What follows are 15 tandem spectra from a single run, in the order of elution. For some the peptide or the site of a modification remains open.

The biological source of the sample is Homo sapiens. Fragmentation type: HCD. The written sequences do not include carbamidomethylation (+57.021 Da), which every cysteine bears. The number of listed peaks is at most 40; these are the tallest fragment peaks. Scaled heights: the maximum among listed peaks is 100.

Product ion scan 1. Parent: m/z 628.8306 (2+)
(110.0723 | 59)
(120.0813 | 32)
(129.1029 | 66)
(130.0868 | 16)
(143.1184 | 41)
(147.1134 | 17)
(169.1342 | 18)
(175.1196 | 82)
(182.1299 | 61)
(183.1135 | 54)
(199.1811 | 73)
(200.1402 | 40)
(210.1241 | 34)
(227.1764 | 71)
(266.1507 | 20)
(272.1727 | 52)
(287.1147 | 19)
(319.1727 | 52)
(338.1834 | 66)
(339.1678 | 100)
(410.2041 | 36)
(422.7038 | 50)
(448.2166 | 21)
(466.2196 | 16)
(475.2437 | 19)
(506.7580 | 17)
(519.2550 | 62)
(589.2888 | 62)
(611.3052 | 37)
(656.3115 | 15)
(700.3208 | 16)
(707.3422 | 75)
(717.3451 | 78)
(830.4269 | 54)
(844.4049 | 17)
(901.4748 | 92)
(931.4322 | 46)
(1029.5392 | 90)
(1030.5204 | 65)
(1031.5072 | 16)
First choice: QVQALQNHYR
Posterior probability: 99%
Chemical formula: C54H85N19O16
Matched intensity: 45%
Organism: Homo sapiens
Ion assignments: 110.0723 H immonium; 175.1196 y1; 200.1402 a2; 210.1241 b2-18; 338.1834 y2; 339.1678 b3-17; 410.2041 b4-17; 475.2437 y3; 506.7580 y8-17^2+; 589.2888 y4; 700.3208 y5-17; 717.3451 y5; 830.4269 y6; 901.4748 y7; 1029.5392 y8

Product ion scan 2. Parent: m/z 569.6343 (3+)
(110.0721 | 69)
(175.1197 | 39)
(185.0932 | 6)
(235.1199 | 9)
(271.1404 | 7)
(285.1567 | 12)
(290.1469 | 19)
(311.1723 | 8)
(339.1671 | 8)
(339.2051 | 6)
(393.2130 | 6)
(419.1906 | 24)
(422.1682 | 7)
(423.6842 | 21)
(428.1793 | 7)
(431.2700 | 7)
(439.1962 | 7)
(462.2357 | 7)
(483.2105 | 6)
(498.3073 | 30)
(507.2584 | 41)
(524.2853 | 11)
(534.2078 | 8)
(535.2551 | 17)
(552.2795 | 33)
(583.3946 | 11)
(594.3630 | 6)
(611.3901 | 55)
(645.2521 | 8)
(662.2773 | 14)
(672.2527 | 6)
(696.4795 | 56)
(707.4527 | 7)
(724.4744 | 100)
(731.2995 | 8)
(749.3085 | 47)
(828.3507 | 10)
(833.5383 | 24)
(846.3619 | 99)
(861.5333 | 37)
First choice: RLVELIHPSQDEDR
Posterior probability: 99%
Chemical formula: C72H119N23O25
Matched intensity: 80%
Organism: Homo sapiens
Ion assignments: 110.0721 H immonium; 175.1197 y1; 185.0932 int PS; 235.1199 int HP; 290.1469 y2; 419.1906 y3; 423.6842 y7^2+; 428.1793 int PSQD; 431.2700 b7^2+; 483.2105 y8-18^2+; 498.3073 b4; 583.3946 a5; 594.3630 b5-17; 611.3901 b5; 645.2521 y5-17; 662.2773 y5; 672.2527 int PSQDED; 696.4795 a6; 707.4527 b6-17; 724.4744 b6; 731.2995 y6-18; 749.3085 y6; 828.3507 y7-18; 833.5383 a7; 846.3619 y7; 861.5333 b7

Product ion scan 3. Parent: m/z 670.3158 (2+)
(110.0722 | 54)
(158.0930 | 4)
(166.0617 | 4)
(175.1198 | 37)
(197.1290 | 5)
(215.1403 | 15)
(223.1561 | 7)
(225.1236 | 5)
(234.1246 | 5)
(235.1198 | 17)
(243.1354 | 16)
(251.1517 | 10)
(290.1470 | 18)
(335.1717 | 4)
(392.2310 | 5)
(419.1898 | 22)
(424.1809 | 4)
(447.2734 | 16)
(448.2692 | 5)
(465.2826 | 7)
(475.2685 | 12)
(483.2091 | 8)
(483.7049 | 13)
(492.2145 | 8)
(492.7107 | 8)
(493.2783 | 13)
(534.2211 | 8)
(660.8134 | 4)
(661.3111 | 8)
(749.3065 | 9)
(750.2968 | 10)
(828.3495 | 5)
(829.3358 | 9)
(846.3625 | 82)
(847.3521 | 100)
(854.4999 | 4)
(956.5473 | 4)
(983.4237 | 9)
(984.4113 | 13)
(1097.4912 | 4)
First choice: ELIHPSQ(deam)DEDR
Posterior probability: 85%
Chemical formula: C55H86N16O23
Matched intensity: 70%
Organism: Homo sapiens
Ion assignments: 110.0722 H immonium; 158.0930 y1-17; 175.1198 y1; 215.1403 a2; 223.1561 int IH-28; 225.1236 b2-18; 235.1198 int HP; 243.1354 b2; 251.1517 int IH; 290.1470 y2; 419.1898 y3; 424.1809 y7^2+; 465.2826 a4; 475.2685 b4-18; 483.7049 y8-18^2+; 492.7107 y8^2+; 493.2783 b4; 534.2211 y4; 661.3111 prec-18^2+; 750.2968 y6; 829.3358 y7-18; 847.3521 y7; 984.4113 y8; 1097.4912 y9

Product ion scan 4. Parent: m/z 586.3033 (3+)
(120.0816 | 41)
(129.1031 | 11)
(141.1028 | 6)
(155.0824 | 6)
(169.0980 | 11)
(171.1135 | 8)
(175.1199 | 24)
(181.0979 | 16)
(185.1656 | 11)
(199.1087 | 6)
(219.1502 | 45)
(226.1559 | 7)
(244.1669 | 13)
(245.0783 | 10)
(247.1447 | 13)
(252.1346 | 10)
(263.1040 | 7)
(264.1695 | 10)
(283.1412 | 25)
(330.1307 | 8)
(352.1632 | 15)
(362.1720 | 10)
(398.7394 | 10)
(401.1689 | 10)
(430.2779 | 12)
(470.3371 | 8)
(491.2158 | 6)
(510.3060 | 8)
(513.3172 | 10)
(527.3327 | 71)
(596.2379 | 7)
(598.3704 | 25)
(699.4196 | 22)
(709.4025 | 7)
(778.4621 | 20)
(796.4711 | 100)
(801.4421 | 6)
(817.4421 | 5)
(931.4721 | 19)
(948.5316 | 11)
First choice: VFDEPANSTPTAPGVVR
Posterior probability: 99%
Chemical formula: C77H121N21O26
Matched intensity: 77%
Organism: Homo sapiens
Ion assignments: 120.0816 F immonium; 141.1028 int PA-28; 155.0824 int PG; 169.0980 int PA; 171.1135 int TP-28; 175.1199 y1; 181.0979 int TP-18; 199.1087 int TP; 219.1502 a2; 245.0783 int DE; 247.1447 b2; 263.1040 int FD; 264.1695 y5^2+; 283.1412 int PAN; 362.1720 b3; 398.7394 y8^2+; 430.2779 y4; 491.2158 b4; 510.3060 y5-17; 527.3327 y5; 598.3704 y6; 699.4196 y7; 778.4621 y8-18; 796.4711 y8

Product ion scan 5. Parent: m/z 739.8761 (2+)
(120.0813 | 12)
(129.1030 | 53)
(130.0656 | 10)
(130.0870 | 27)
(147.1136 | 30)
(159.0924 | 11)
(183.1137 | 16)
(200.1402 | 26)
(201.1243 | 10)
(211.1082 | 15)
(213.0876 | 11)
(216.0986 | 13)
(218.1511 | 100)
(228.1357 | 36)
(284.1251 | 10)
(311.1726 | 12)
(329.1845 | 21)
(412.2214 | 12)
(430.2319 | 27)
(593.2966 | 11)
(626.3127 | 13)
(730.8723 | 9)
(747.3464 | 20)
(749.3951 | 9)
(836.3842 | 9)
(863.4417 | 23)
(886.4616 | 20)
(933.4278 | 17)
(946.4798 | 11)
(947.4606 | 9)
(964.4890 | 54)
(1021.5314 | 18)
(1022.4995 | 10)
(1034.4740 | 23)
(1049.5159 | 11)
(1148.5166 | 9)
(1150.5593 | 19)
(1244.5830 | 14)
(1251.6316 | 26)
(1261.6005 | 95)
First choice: LNTWTNRYPDAK
Posterior probability: 99%
Chemical formula: C66H99N19O20
Matched intensity: 83%
Organism: Homo sapiens
Ion assignments: 129.1030 y1-18; 130.0870 y1-17; 147.1136 y1; 159.0924 W immonium; 200.1402 a2; 201.1243 y2-17; 211.1082 b2-17; 213.0876 int PD; 216.0986 int NT; 218.1511 y2; 228.1357 b2; 284.1251 int PDA; 311.1726 b3-18; 329.1845 b3; 412.2214 y4-18; 430.2319 y4; 593.2966 y5; 626.3127 y10^2+; 730.8723 prec-18^2+; 749.3951 y6; 863.4417 y7; 886.4616 b7; 946.4798 y8-18; 947.4606 y8-17; 964.4890 y8; 1021.5314 a8; 1049.5159 b8; 1150.5593 y9; 1244.5830 b10-17; 1261.6005 b10

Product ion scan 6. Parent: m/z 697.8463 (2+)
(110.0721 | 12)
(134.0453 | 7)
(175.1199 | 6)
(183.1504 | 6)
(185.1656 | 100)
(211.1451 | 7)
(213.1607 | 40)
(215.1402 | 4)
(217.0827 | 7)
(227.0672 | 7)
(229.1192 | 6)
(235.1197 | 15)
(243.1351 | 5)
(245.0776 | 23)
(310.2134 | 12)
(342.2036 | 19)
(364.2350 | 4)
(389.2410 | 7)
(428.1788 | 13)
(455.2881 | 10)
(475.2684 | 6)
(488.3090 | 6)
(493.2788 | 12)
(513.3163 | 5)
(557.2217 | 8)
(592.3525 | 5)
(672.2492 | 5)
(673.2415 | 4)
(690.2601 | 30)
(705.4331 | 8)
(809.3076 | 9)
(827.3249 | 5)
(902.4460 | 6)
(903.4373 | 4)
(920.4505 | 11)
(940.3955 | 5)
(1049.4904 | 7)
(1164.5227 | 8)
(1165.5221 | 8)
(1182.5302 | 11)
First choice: LVELIHPSQDED
Posterior probability: 99%
Chemical formula: C60H95N15O23
Matched intensity: 77%
Organism: Homo sapiens
Ion assignments: 110.0721 H immonium; 134.0453 y1; 185.1656 a2; 213.1607 b2; 215.1402 int EL-28; 229.1192 int VE; 235.1197 int HP; 243.1351 int EL; 245.0776 y2-18; 342.2036 b3; 364.2350 int LIH; 428.1788 int PSQD; 455.2881 b4; 493.2788 int ELIH; 557.2217 int PSQDE; 672.2492 y6-18; 690.2601 y6; 705.4331 b6; 809.3076 y7-18; 827.3249 y7; 940.3955 y8; 1164.5227 y10-18; 1165.5221 y10-18 isotope; 1182.5302 y10

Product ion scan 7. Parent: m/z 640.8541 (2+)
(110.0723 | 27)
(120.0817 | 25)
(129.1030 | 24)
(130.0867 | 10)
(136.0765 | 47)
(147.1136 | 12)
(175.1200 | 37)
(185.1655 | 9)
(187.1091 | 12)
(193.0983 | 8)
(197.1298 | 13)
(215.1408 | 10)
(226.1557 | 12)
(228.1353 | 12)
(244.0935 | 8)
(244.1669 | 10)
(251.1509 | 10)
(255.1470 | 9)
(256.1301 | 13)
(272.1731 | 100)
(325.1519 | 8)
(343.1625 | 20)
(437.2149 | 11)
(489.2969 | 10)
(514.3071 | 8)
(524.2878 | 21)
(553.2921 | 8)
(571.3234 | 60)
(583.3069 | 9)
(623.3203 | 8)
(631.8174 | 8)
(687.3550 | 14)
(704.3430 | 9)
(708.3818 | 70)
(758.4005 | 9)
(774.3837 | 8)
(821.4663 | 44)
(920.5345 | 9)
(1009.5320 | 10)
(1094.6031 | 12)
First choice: VSSSVLHGIEPR
Posterior probability: 99%
Chemical formula: C55H93N17O18
Matched intensity: 59%
Organism: Homo sapiens
Ion assignments: 110.0723 H immonium; 175.1200 y1; 187.1091 b2; 251.1509 int LH; 255.1470 y2-17; 256.1301 b3-18; 272.1731 y2; 343.1625 b4-18; 437.2149 int HGIE; 514.3071 y4; 571.3234 y5; 708.3818 y6; 821.4663 y7; 920.5345 y8; 1009.5320 b10; 1094.6031 y10

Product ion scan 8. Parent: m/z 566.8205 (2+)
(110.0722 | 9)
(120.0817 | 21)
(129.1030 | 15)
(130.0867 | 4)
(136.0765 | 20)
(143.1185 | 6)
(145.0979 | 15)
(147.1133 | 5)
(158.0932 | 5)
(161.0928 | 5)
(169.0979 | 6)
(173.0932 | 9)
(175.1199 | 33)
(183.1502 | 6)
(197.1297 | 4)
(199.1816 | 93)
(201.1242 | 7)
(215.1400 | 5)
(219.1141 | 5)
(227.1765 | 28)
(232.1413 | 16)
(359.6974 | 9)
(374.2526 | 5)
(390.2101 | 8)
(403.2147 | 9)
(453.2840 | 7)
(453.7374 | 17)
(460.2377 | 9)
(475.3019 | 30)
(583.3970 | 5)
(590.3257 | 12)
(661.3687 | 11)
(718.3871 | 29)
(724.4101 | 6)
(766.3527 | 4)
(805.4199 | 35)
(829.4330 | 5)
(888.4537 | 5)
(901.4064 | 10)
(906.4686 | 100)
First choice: LITSGADTAKR
Posterior probability: 99%
Chemical formula: C47H85N15O17
Matched intensity: 71%
Organism: Homo sapiens
Ion assignments: 145.0979 int TA-28; 158.0932 y1-17; 173.0932 int TA; 175.1199 y1; 197.1297 int IT-18; 199.1816 a2; 215.1400 int IT; 227.1765 b2; 359.6974 y7^2+; 374.2526 y3; 403.2147 y8^2+; 453.7374 y9^2+; 475.3019 y4; 590.3257 y5; 661.3687 y6; 718.3871 y7; 805.4199 y8; 888.4537 y9-18; 906.4686 y9

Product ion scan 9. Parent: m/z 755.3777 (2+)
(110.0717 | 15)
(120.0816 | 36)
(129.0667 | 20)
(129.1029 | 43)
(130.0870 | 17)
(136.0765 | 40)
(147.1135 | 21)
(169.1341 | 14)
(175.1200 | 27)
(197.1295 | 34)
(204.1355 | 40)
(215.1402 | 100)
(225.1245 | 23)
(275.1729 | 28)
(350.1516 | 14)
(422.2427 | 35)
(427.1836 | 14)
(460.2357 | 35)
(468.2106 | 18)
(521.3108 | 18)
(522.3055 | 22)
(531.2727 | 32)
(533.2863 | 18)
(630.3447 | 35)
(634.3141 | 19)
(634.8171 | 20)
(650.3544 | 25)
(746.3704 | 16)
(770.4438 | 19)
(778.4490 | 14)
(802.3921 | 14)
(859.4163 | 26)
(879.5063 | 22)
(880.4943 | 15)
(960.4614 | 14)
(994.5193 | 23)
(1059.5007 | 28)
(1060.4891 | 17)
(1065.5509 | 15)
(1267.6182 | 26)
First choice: EISDADTKEVFAGK
Posterior probability: 99%
Chemical formula: C65H104N16O25
Matched intensity: 57%
Organism: Homo sapiens
Ion assignments: 120.0816 F immonium; 129.0667 int AG; 129.1029 y1-18; 130.0870 y1-17; 147.1135 y1; 204.1355 y2; 215.1402 a2; 225.1245 b2-18; 275.1729 y3; 422.2427 y4; 427.1836 b4-18; 521.3108 y5; 533.2863 y10^2+; 634.3141 y12^2+; 634.8171 y12^2+ isotope; 650.3544 y6; 746.3704 prec-18^2+; 778.4490 y7; 879.5063 y8; 994.5193 y9; 1267.6182 y12

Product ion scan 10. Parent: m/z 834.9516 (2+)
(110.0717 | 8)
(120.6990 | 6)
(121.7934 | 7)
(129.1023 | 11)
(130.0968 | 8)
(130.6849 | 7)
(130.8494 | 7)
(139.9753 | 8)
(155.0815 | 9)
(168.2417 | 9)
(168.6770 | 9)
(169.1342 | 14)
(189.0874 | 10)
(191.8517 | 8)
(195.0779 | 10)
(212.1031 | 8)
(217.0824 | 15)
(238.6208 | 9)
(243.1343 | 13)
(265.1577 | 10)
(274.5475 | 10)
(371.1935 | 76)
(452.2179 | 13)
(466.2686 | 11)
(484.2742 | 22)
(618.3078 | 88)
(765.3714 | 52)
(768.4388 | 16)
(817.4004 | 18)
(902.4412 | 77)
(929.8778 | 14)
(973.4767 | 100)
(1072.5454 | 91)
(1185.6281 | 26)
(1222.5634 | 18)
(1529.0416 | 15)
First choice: LEQLIVAHFPMQSR
Posterior probability: 99%
Chemical formula: C75H121N21O20S
Matched intensity: 68%
Organism: Homo sapiens
Ion assignments: 110.0717 H immonium; 243.1343 b2; 371.1935 b3; 466.2686 b4-18; 484.2742 b4; 618.3078 y5; 765.3714 y6; 902.4412 y7; 973.4767 y8; 1072.5454 y9; 1185.6281 y10

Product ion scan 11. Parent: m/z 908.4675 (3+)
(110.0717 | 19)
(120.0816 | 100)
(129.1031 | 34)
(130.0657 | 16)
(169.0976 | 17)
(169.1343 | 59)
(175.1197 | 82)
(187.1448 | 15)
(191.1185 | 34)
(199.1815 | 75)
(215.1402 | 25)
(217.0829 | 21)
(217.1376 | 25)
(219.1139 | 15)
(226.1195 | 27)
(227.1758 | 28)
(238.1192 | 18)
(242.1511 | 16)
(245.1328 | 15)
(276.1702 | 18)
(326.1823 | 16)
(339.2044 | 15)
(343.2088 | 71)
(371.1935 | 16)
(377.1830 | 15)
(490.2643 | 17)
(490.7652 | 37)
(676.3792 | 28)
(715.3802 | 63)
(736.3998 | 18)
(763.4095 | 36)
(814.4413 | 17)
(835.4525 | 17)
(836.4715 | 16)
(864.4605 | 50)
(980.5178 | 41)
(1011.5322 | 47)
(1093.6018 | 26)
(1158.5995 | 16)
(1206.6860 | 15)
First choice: PTARPTINELLNDEFFTSGYIPAR with an M+1 precursor
Posterior probability: 75%
Could also be: PTARPTINELLN(deam)DEFFTSGYIPAR, 10%
Deamidation and a 13C precursor both add about 1 Da.
Organism: Homo sapiens
Ion assignments (first sequence): 120.0816 F immonium; 169.0976 int PA; 175.1197 y1; 187.1448 int TI-28; 199.1815 int LL-28; 215.1402 int TI; 227.1758 int LL; 242.1511 a3; 326.1823 y3-17; 343.2088 y3; 490.7652 b9^2+; 676.3792 y6; 763.4095 y7; 864.4605 y8; 980.5178 b9; 1011.5322 y9; 1093.6018 b10; 1158.5995 y10; 1206.6860 b11

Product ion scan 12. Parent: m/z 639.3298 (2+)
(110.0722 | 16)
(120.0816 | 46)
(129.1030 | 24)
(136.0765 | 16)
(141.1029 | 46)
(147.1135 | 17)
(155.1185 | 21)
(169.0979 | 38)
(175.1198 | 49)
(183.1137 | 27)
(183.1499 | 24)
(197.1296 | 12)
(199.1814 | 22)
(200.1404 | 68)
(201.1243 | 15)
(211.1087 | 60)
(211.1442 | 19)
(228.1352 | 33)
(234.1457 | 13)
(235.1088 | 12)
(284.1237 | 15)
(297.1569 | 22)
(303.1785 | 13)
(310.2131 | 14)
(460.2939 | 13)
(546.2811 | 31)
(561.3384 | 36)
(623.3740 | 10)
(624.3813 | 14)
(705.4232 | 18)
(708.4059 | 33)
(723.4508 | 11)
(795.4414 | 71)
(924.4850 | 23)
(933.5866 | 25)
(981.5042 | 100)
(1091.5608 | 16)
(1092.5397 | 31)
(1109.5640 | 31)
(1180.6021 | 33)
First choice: PAQGESFTTLAR
Posterior probability: 99%
Chemical formula: C55H88N16O19
Matched intensity: 55%
Organism: Homo sapiens
Ion assignments: 120.0816 F immonium; 141.1029 a2; 169.0979 b2; 175.1198 y1; 235.1088 int SF; 297.1569 b3; 460.2939 y4; 546.2811 y10-18^2+; 561.3384 y5; 708.4059 y6; 795.4414 y7; 924.4850 y8; 981.5042 y9; 1091.5608 y10-18; 1092.5397 y10-17; 1109.5640 y10; 1180.6021 y11

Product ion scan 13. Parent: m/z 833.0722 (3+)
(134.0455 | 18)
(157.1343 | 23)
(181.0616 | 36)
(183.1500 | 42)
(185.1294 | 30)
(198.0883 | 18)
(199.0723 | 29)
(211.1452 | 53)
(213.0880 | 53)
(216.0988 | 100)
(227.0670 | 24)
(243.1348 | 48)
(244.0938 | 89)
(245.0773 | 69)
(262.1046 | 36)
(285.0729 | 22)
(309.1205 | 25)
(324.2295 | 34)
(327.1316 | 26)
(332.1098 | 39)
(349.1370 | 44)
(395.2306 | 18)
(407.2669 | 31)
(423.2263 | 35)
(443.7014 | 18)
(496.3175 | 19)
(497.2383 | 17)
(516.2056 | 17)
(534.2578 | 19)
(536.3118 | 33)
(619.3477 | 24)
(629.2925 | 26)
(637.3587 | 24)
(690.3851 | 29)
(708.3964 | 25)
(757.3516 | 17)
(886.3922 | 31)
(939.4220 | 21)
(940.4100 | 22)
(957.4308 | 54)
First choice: DQGSQLQEALEPDPLLTALESQD
Posterior probability: 90%
Chemical formula: C105H169N27O43
Matched intensity: 75%
Organism: Homo sapiens
Ion assignments: 134.0455 y1; 157.1343 int AL-28; 183.1500 int PL-28; 185.1294 int AL; 211.1452 int PL; 213.0880 int PD; 216.0988 a2; 227.0670 b2-17; 243.1348 int LE; 244.0938 b2; 245.0773 y2-17; 262.1046 y2; 324.2295 int PLL; 332.1098 y3-17; 349.1370 y3; 423.2263 int PDPL; 496.3175 int PLLTA; 516.2056 b5; 536.3118 int PDPLL; 629.2925 b6; 637.3587 int PDPLLT; 757.3516 b7; 886.3922 b8; 939.4220 b9-18; 940.4100 b9-17; 957.4308 b9

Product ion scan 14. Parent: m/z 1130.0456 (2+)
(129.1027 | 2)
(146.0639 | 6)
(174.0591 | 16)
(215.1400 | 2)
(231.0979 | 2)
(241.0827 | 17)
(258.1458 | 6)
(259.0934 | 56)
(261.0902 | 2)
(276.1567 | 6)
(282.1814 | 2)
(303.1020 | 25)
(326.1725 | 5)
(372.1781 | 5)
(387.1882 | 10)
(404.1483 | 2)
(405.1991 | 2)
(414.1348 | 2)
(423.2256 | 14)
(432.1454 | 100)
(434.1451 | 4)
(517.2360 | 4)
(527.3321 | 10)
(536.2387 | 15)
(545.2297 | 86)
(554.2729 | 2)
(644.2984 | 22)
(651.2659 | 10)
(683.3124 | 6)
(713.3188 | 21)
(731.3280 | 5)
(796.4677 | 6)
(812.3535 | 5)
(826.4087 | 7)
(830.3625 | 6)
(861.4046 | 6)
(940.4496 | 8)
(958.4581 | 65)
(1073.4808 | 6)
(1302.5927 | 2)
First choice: (ac)-MEELVSLITQDPPLDMEEK
Posterior probability: 99%
Chemical formula: C97H159N21O36S2
Matched intensity: 94%
Organism: Homo sapiens
Ion assignments: 129.1027 y1-18; 146.0639 a1; 174.0591 b1; 215.1400 int IT; 231.0979 int EE-28; 241.0827 int EE-18; 258.1458 y2-18; 259.0934 int EE; 261.0902 int ME; 276.1567 y2; 303.1020 b2; 326.1725 int PLD; 372.1781 int EEL; 387.1882 y3-18; 404.1483 a3; 405.1991 y3; 414.1348 b3-18; 423.2256 int DPPL; 432.1454 b3; 517.2360 a4; 536.2387 y4; 545.2297 b4; 644.2984 b5; 651.2659 y5; 683.3124 int PPLDME; 713.3188 b6-18; 731.3280 b6; 826.4087 b7-18; 861.4046 y7; 940.4496 y8-18; 958.4581 y8; 1073.4808 y9; 1302.5927 y11

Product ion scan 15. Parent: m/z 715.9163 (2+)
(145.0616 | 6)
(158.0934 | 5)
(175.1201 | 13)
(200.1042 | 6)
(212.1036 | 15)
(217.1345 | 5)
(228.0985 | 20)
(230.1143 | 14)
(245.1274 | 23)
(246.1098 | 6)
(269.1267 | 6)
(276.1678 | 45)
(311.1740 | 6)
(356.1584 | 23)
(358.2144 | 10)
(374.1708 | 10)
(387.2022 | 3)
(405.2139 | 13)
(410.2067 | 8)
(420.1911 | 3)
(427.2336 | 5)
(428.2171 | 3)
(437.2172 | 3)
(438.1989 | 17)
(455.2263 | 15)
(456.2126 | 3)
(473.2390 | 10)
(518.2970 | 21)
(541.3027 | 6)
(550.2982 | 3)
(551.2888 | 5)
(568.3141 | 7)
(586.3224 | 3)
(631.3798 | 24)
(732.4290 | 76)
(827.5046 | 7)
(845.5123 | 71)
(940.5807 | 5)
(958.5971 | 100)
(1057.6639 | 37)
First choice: SGTQVLLTLLETR
Posterior probability: 99%
Chemical formula: C62H111N17O21
Matched intensity: 84%
Organism: Homo sapiens
Ion assignments: 145.0616 b2; 158.0934 y1-17; 175.1201 y1; 212.1036 int TQ-18; 228.0985 b3-18; 230.1143 int TQ; 246.1098 b3; 276.1678 y2; 356.1584 b4-18; 374.1708 b4; 387.2022 y3-18; 405.2139 y3; 455.2263 b5-18; 456.2126 b5-17; 473.2390 b5; 518.2970 y4; 568.3141 b6-18; 586.3224 b6; 631.3798 y5; 732.4290 y6; 827.5046 y7-18; 845.5123 y7; 940.5807 y8-18; 958.5971 y8; 1057.6639 y9